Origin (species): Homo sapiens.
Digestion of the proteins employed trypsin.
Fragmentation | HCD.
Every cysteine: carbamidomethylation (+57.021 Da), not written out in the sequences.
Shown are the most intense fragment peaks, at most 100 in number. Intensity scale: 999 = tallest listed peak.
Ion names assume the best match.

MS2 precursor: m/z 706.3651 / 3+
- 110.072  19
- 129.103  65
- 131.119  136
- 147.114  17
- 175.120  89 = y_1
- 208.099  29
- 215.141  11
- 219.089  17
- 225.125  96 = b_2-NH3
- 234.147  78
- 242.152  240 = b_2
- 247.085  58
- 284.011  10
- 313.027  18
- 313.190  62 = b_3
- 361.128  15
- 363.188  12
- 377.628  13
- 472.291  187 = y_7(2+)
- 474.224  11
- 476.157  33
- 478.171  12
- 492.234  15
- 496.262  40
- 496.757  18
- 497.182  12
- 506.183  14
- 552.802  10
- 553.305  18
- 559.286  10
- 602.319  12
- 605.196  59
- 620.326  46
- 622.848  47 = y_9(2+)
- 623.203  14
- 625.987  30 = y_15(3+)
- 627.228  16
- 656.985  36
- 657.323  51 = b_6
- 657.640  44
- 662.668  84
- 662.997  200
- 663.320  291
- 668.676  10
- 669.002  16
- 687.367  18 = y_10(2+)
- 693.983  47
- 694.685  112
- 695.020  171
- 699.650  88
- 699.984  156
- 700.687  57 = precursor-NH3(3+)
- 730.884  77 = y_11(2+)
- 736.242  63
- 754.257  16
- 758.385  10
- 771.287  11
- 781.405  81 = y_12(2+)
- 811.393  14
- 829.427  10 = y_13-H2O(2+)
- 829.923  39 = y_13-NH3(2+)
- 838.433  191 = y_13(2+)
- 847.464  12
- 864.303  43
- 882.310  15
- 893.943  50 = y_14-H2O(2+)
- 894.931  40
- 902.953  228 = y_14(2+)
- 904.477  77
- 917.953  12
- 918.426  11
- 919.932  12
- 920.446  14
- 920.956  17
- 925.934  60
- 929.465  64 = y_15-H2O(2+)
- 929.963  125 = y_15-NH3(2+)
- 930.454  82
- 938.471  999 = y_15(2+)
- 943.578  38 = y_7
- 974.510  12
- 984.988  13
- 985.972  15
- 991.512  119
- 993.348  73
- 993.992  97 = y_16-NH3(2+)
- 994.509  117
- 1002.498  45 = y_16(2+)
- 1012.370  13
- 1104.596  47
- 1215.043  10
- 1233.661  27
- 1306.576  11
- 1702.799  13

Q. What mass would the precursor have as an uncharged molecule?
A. 2116.073 Da. Working: subtract the proton mass 1.00728 from the m/z, then multiply by 3.

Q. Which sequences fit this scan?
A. LQAENTSEWDKREILER
Assignment confidence: secure
Next best: none